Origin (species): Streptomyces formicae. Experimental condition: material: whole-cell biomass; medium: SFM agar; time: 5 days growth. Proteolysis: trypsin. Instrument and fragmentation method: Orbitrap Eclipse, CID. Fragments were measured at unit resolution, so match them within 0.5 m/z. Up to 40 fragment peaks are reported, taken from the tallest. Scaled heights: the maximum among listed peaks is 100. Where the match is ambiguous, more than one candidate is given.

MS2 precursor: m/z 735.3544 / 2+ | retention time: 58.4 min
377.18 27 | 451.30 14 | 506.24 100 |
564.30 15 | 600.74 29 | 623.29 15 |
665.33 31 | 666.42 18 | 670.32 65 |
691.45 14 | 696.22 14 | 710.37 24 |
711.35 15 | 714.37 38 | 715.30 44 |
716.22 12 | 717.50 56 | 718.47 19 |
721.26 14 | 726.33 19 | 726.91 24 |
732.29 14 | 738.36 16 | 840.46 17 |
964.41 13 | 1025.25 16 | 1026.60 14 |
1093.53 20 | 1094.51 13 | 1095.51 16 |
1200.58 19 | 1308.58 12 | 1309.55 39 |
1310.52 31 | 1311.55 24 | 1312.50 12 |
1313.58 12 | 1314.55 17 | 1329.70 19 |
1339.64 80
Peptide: (+304.21)-GNFDPEEMAR - 0.90
Calculated monoisotopic mass: 1468.6941 Da; Precursor error: +0.1 ppm; Share of listed intensity explained: 33%; Taxon: Streptomyces formicae; Precursor neutral mass: 1468.694 Da
Explained peaks: 377.18 y3, 506.24 y4, 623.29 b3, 710.37 a4, 715.30 y6-NH3, 716.22 y6-NH3 isotope, 721.26 b4-NH3, 726.33 precursor-H2O++, 732.29 y6, 738.36 b4, 964.41 b6, 1093.53 b7, 1094.51 b7 isotope